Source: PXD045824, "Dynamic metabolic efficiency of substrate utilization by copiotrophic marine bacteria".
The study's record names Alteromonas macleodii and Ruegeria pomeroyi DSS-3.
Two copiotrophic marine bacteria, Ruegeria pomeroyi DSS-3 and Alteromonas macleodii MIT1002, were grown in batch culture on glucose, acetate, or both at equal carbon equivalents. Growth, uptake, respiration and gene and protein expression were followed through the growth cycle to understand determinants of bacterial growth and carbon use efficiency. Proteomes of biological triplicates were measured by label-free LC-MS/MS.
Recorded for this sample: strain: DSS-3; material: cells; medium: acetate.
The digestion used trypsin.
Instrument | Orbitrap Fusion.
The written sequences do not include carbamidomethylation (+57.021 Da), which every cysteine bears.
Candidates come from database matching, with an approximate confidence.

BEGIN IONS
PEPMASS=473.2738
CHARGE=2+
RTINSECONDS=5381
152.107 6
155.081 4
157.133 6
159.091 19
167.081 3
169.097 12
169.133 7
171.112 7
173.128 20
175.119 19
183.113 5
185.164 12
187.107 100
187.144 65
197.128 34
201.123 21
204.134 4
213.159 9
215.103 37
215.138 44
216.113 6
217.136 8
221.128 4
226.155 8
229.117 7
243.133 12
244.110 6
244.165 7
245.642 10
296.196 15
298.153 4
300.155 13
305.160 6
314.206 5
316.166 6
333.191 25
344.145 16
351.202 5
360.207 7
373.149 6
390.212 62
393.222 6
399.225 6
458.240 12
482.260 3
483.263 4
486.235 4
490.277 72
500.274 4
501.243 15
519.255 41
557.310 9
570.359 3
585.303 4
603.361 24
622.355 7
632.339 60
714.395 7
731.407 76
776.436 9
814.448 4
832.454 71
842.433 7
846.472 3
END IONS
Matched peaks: y2 333.19, y3 390.21, y4 519.26, y5 632.34, y6 731.41, y7 832.45, b2 215.14, b3 314.21, y2-17 316.17, y4-18 501.24, y7-18 814.45, b2-18 197.13, b3-18 296.20, a2 187.14, internal TV-28 173.13, internal TV-18 183.11, internal VL-28 185.16, internal TV 201.12, internal VL 213.16, internal GW-28 216.11, internal LE 243.13, internal GW 244.11, internal LEG 300.16, internal EGW 373.15, internal VLEG 399.23, internal LEGW 486.24, immonium W 159.09
Peptide: ITVLEGWK (confidence 99%)
Modifications: none | Molecular formula: C45H72N10O12 | Monoisotopic mass: 944.5331 Da | Precursor mass error: -0.1 ppm | Backbone bonds with an ion: 6 of 7 | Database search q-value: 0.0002 | Order not shown by the fragments: W7-K8
Probably co-isolated: DVELPAFR, 2+, precursor 473.75. Ions: y1 175.12, b2 215.10, b3 344.15, y3 393.22, y4 490.28, y5 603.36